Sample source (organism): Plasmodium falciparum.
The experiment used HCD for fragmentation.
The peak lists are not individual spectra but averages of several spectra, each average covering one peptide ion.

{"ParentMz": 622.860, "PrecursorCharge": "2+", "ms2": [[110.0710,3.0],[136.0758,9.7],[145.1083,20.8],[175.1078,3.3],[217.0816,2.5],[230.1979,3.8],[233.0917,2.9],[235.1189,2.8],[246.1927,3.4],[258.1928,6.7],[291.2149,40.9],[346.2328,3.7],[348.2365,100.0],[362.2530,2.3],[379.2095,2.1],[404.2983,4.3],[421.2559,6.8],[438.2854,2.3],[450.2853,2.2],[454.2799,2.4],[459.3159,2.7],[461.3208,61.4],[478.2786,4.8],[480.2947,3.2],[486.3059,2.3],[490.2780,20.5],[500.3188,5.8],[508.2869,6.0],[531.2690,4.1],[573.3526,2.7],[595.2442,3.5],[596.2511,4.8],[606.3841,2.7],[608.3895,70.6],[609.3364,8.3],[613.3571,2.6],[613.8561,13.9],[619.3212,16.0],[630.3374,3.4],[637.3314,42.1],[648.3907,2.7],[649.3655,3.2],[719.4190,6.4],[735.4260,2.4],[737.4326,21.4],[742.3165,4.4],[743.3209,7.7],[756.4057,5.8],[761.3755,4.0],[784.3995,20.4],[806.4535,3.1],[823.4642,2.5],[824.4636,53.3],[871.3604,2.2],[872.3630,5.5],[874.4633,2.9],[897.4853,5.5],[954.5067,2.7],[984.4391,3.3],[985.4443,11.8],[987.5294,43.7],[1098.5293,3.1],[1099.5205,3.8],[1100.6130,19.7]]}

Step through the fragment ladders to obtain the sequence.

The precursor has m/z 622.860 and charge 2+, which gives a neutral mass of 1243.705 Da.

Reading from the C-terminal end, the y series starts at water plus a proton (19.018):
y1 291.2149: +272.1971 = K(+144.10)
y2 348.2365: +57.0216 = G
y3 461.3208: +113.0843 = L/I
y4 608.3895: +147.0687 = F
y5 737.4326: +129.0431 = E
y6 824.4636: +87.0310 = S
y7 987.5294: +163.0658 = Y
Difference between MH+ and the last y ion: 257.18 = L/I with the terminal +144.10

Start at 1.007 (a proton) and follow the b series from the N-terminus:
b1 258.1928: +257.1855 = L/I with the terminal +144.10
b2 421.2559: +163.0631 = Y
b3 508.2869: +87.0310 = S
b4 637.3314: +129.0445 = E
b5 784.3995: +147.0681 = F
b6 897.4853: +113.0858 = L/I
b7 954.5067: +57.0214 = G
Gap from the last b ion to MH+ - H2O: 272.20 = K(+144.10)

matched_peptide = [iTRAQ4plex]-LYSEFLGK[iTRAQ4plex]; calculated_mass = 1243.706 Da. The mass differences alone cannot distinguish L from I.

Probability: 99%
Peaks accounted for: 291.21 -> y(1), 348.24 -> y(2), 461.32 -> y(3), 608.39 -> y(4), 737.43 -> y(5), 824.46 -> y(6), 987.53 -> y(7), 258.19 -> b(1), 421.26 -> b(2), 508.29 -> b(3), 637.33 -> b(4), 784.40 -> b(5), 897.49 -> b(6), 954.51 -> b(7), 719.42 -> y(5)-H2O, 806.45 -> y(6)-H2O, 490.28 -> b(3)-H2O, 619.32 -> b(4)-H2O, 230.20 -> a(1), 480.29 -> a(3), 609.34 -> a(4), 756.41 -> a(5), 613.86 -> prec-H2O++, 217.08 -> int(SE), 136.08 -> imm Y, 145.11 -> tag ion